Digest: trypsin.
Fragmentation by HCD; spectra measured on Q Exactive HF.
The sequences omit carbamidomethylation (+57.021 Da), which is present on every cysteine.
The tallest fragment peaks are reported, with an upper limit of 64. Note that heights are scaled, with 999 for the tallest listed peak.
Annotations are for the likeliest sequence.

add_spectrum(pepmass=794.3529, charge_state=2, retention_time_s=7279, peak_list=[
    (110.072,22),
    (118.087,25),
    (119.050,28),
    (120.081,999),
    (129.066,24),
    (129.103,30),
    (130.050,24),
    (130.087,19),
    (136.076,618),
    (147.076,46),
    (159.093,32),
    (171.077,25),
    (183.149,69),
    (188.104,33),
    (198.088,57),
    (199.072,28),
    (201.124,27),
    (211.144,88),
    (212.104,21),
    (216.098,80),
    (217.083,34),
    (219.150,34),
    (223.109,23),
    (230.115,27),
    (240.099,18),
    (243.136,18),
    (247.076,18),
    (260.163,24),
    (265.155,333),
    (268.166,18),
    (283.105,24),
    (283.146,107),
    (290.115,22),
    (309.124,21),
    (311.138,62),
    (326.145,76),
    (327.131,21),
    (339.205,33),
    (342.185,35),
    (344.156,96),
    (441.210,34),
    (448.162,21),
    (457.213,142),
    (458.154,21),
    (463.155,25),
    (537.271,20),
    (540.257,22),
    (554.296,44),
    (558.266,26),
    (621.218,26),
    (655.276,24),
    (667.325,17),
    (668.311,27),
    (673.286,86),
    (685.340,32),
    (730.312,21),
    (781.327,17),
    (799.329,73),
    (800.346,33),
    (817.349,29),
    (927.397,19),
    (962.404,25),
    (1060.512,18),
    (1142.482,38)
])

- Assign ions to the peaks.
  y1	118.087
y2	265.155
b2	216.098
b3	344.156
b4	441.210
b5	554.296
b6	685.340
b2-H2O	198.088
b2-NH3	199.072
b3-H2O	326.145
b3-NH3	327.131
b5-NH3	537.271
b6-H2O	667.325
b6-NH3	668.311
b11-H2O	1142.482
a2	188.104
int PI-CO	183.149
int PI	211.144
int TQ-H2O	212.104
int DT	217.083
int TQ	230.115
int MD	247.076
int YF-CO	283.146
int YF	311.138
int QPI	339.205
int PIM	342.185
int PIMD	457.213
int PIMDTD	673.286
F immonium	120.081
Y immonium	136.076

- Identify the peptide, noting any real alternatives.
  NTQPIMDTDGSYFV (confidence 99%)

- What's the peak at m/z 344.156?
  At m/z 344.156: b3, corresponding to the first 3 residues (NTQ), charge 1+.

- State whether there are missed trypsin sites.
  No missed cleavages.